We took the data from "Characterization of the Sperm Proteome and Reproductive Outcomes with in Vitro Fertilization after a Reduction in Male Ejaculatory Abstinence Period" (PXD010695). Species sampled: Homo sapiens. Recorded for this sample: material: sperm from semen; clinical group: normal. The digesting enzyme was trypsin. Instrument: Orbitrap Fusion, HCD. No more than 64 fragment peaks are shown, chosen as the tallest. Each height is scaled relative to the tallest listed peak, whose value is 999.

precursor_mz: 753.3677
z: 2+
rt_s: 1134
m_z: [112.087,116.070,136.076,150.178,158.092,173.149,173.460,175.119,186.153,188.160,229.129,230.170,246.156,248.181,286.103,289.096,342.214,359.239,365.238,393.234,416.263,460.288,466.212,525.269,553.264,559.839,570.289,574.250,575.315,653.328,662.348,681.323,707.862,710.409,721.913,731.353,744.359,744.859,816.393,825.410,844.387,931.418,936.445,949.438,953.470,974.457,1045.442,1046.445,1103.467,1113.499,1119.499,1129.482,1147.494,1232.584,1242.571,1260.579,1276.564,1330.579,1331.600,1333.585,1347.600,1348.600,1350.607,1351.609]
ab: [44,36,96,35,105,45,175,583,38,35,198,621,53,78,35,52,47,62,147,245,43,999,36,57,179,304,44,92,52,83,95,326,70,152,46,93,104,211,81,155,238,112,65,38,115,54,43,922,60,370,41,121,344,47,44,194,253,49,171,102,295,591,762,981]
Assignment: (+229.16)-YC(+57.02)QYSDTLAR
Assignment confidence: 0.99
Theoretical neutral mass: 1504.7183 Da
Error: +1.7 ppm
Share of listed intensity explained: 60%
Bond coverage: 9 of 9
Organism: Homo sapiens
Residues whose order the peaks leave open: none
Peak annotations: {"immonium R-NH3": 112.087, "immonium Y": 136.076, "y(1)-NH3": 158.092, "y(1)": 175.119, "y(2)-NH3": 229.129, "tag ion": 230.170, "y(2)": 246.156, "int C(+57.02)Q": 289.096, "y(3)-NH3": 342.214, "y(3)": 359.239, "a(1)": 365.238, "b(1)": 393.234, "y(4)": 460.288, "a(2)": 525.269, "b(2)": 553.264, "y(5)": 575.315, "a(3)": 653.328, "y(6)": 662.348, "b(3)": 681.323, "parent-H2O^2": 744.359, "parent-NH3^2": 744.859, "a(4)": 816.393, "y(7)": 825.410, "b(4)": 844.387, "b(5)": 931.418, "y(8)-NH3": 936.445, "y(8)": 953.470, "b(6)": 1046.445, "y(9)": 1113.499, "a(7)": 1119.499, "b(7)-H2O": 1129.482, "b(7)": 1147.494, "a(8)": 1232.584, "b(8)-H2O": 1242.571, "b(8)": 1260.579}